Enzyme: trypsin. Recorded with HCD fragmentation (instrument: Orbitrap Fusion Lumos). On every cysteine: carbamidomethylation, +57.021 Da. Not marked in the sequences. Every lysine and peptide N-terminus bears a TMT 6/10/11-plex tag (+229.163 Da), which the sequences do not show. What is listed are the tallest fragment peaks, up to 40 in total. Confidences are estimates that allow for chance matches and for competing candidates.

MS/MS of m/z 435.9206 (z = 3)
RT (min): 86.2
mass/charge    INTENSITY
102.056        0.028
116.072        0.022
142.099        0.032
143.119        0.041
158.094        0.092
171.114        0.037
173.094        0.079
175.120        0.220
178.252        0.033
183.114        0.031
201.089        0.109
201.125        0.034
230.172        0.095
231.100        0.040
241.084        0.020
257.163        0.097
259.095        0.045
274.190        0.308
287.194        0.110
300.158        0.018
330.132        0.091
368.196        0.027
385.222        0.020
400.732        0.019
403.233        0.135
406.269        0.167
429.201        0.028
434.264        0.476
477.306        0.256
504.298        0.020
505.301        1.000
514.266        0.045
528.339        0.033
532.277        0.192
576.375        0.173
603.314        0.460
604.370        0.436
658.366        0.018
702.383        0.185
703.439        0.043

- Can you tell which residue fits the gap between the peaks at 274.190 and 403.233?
  The two peaks differ by 129.043; this matches glutamate (E), residue mass 129.043.

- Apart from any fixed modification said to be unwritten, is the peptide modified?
  None to report.

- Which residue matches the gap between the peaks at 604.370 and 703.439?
  Peak-to-peak difference 99.069; matches valine (V), residue mass 99.068.

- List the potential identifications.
  GFAVVAEEVR - confident

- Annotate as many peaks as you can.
  - 102.056: immonium E
- 143.119: internal AV-CO
- 158.094: y1-NH3
- 171.114: internal AV
- 173.094: internal AE-CO
- 175.120: y1
- 201.089: internal AE
- 230.172: intact tag
- 231.100: internal EE-CO
- 241.084: internal EE-H2O
- 257.163: y2-NH3
- 259.095: internal EE
- 274.190: y2
- 287.194: b1
- 300.158: internal VAE
- 330.132: internal AEE
- 385.222: y3-H2O
- 403.233: y3
- 406.269: a2
- 429.201: internal VAEE
- 434.264: b2
- 477.306: a3
- 505.301: b3
- 514.266: y4-H2O
- 532.277: y4
- 576.375: a4
- 603.314: y5
- 604.370: b4
- 702.383: y6
- 703.439: b5

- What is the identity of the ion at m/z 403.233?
  m/z 403.233 is due to y3, that is, the last 3 residues (EVR), charge 1+.